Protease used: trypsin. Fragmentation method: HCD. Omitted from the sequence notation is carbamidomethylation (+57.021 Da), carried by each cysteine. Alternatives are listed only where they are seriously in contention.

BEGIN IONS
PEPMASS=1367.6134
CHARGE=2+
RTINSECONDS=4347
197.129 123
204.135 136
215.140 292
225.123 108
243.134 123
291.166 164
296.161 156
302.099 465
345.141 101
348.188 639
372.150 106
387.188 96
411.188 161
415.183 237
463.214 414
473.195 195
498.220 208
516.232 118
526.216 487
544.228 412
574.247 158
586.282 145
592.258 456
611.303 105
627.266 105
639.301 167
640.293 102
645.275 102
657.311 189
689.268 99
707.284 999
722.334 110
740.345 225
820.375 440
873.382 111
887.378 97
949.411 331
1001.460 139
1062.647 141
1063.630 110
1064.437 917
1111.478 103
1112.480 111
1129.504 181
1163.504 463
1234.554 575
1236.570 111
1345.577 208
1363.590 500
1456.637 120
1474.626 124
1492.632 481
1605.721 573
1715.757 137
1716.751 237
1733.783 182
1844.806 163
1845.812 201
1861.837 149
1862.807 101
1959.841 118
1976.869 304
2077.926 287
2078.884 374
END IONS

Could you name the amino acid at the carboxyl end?
Lysine (K)

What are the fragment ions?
[(204.14, "y2 +GK"), (291.17, "y3 +S"), (348.19, "y4 +G"), (463.21, "y5 +D"), (592.26, "y6 +E"), (707.28, "y7 +D"), (820.38, "y8 +I"), (949.41, "y9 +E"), (1064.44, "y10 +D"), (1163.50, "y11 +V"), (1234.55, "y12 +A"), (1363.59, "y13 +E"), (1492.63, "y14 +E"), (1605.72, "y15 +L"), (1733.78, "y16 +Q"), (1861.84, "y17 +Q"), (1976.87, "y18 +D"), (2077.93, "y19 +T"), (243.13, "b2 +EI"), (544.23, "b5 +ADD"), (657.31, "b6 +L"), (873.38, "b8 +TD"), (1001.46, "b9 +Q"), (1129.50, "b10 +Q"), (574.25, "y6-H2O"), (689.27, "y7-H2O"), (1345.58, "y13-H2O"), (1474.63, "y14-H2O"), (1715.76, "y16-H2O"), (1716.75, "y16-NH3"), (1844.81, "y17-NH3"), (1959.84, "y18-NH3"), (225.12, "b2-H2O"), (296.16, "b3-H2O"), (411.19, "b4-H2O"), (526.22, "b5-H2O"), (639.30, "b6-H2O"), (740.35, "b7-H2O"), (1111.48, "b10-H2O"), (1112.48, "b10-NH3"), (215.14, "a2"), (516.23, "a5"), (302.10, "internal ADD"), (345.14, "internal TDQ"), (372.15, "internal DQQ"), (415.18, "internal IADD"), (1845.81, "y17-NH3 iso1")]

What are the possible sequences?
1. EIADDLTDQQLEEAVDEIDEDGSGK [confident]

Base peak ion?
m/z 707.284 is assigned as y7, that is, the last 7 residues (DEDGSGK), charge 1+.